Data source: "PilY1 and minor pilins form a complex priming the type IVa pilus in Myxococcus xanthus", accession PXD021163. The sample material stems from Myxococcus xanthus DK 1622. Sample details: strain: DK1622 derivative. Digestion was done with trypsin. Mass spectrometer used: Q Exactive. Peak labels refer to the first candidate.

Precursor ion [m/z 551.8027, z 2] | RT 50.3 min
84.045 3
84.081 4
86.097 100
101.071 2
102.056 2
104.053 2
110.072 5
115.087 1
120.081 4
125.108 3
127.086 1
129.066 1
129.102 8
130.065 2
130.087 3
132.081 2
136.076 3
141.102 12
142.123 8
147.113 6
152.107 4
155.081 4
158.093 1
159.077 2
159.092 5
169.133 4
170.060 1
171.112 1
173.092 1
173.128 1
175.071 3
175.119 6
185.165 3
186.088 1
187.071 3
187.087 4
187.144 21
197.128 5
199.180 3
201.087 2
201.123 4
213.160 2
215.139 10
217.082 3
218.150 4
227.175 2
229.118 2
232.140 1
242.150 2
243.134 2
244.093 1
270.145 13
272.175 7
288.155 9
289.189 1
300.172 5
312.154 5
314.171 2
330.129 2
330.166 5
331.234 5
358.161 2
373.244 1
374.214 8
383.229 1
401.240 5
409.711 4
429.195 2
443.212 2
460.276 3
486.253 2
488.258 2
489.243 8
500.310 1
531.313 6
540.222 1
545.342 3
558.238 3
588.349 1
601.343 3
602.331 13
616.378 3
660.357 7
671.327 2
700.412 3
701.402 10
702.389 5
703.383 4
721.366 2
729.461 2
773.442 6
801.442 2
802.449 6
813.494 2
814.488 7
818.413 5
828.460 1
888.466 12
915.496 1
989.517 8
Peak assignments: 86.097 -> immonium L/I; 187.144 -> a(2)+; 888.466 -> y(8)+; 215.139 -> b(2)+; 129.102 -> y(1)-H2O+; 989.517 -> y(9)+; 660.357 -> y(6)+; 531.313 -> y(5)+; 147.113 -> y(1)+; 773.442 -> y(7)+; 331.234 -> y(3)+; 312.154 -> b(3)-H2O+; 197.128 -> b(2)-H2O+; 330.166 -> b(3)+; 218.150 -> y(2)+; 201.123 -> y(2)-NH3+; 84.081 -> immonium K-NH3; 130.087 -> y(1)-NH3+; 460.276 -> y(4)+; 84.045 -> immonium E-H2O; 217.082 -> int. TD; 102.056 -> immonium E; 429.195 -> int. DLEA; 314.171 -> int. LEA; 243.134 -> int. LE; 201.087 -> int. EA; 358.161 -> int. DLE; 330.129 -> int. EAE; 486.253 -> y(9)-H2O++; 443.212 -> int. LEAE; 229.118 -> int. DL; 173.092 -> int. EA-CO
Match: LTDLEAELAK
Match confidence: confident
Chemical formula: C48H83N11O18 | Calculated monoisotopic mass: 1101.5918 Da | Cleavages seen: 9 of 9 | Organism: Myxococcus xanthus | Observed mass: 1101.591 Da | Stretches of unproven order: none
Another precursor seems to contribute: SSILVINAAGR, 2+, precursor 550.83. Ions: 175.071 -> b(2)+; 175.119 -> y(1)+; 232.140 -> y(2)+; 288.155 -> b(3)+; 374.214 -> y(4)+; 401.240 -> b(4)+; 488.258 -> y(5)+; 500.310 -> b(5)+; 601.343 -> y(6)+; 700.412 -> y(7)+; 813.494 -> y(8)+